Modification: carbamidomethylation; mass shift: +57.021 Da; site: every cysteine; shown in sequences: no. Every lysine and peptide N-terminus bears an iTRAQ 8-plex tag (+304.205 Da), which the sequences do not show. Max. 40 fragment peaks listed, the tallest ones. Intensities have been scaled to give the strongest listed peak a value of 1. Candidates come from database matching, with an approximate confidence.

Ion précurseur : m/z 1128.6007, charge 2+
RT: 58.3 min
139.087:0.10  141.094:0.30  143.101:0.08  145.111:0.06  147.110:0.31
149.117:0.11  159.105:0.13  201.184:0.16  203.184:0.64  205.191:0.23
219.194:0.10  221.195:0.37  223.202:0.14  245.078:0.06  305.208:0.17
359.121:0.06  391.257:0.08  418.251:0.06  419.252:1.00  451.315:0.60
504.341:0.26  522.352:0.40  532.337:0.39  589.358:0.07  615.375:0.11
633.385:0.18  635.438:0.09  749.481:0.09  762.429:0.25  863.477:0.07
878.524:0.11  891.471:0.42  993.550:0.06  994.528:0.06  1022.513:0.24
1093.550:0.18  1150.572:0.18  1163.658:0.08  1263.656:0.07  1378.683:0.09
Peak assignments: b1 (419.252), y1 (451.315), b5 (891.471), y2 (522.352), b2 (532.337), a2 (504.341), b4 (762.429), b6 (1022.513), b7 (1093.550), b3 (633.385), b8 (1150.572), b3-H2O (615.375), y5 (878.524), y3 (635.438), b10 (1378.683), y4 (749.481), a1 (391.257), y8 (1163.658), a5 (863.477), b9 (1263.656), DE internal (245.078), y6 (993.550), DEN internal (359.121)
Assignment: NLTEEMAGLDENIAK (near certain, 99%)
Formula: C82[13C]14H162N24[15N]2O33S; Intensity explained: 62%; Backbone bonds with an ion: 14 of 14; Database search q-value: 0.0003; Precursor neutral mass: 2255.187 Da

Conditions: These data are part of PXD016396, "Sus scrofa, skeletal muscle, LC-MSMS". This sample is of Sus scrofa domesticus origin. Sample details: run type: fraction series; strain: Duroc x Landrace x Large White crossbred; material: longissimus dorsi skeletal muscle; multiplexed diets: control (1.31% lysine), lysine deficiency (0.83% lysine), lysine rescue, pooled reference; fraction: 8. Proteolysis: trypsin. Fragmentation was carried out by HCD, with Orbitrap Fusion as the instrument.